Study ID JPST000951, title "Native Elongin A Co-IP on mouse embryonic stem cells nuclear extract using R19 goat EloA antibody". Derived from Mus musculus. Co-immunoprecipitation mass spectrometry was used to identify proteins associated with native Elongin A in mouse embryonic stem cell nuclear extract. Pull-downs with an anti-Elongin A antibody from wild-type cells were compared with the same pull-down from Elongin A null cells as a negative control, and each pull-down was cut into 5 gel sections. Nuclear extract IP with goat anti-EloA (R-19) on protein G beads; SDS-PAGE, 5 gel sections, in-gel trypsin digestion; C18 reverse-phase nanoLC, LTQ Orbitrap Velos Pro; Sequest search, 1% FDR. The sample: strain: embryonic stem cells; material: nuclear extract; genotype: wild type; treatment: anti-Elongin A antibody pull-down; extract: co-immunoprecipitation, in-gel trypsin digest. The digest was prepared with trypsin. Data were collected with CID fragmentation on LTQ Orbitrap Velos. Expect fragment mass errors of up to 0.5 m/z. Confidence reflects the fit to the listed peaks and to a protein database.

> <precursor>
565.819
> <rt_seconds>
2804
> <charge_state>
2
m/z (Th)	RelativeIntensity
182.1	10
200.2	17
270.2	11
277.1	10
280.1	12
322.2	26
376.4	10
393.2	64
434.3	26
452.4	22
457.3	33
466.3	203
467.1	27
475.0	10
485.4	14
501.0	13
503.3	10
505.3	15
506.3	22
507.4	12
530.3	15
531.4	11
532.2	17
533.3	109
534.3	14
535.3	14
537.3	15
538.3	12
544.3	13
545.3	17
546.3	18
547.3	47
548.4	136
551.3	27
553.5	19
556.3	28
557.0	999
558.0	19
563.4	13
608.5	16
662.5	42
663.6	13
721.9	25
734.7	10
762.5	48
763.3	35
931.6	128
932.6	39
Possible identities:
1. QAPATVGLAFR, 99%
Mods: none; Molecular formula: C51H83N15O14; Bonds covered: 5 of 10; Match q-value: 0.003; Peptide ends: one end was not made by the enzyme; Order taken from the database: Q1-A2, P3-T5, V6-G7, F10-R11
Matched peaks: {"y(2)": 322.2, "y(3)": 393.2, "y(9)-H2O++": 457.3, "y(9)++": 466.3, "y(4)": 506.3, "b(6)-NH3": 551.3, "p-H2O++": 557.0, "y(6)": 662.5, "y(6) 13C": 663.6, "y(9)": 931.6, "y(9) 13C": 932.6}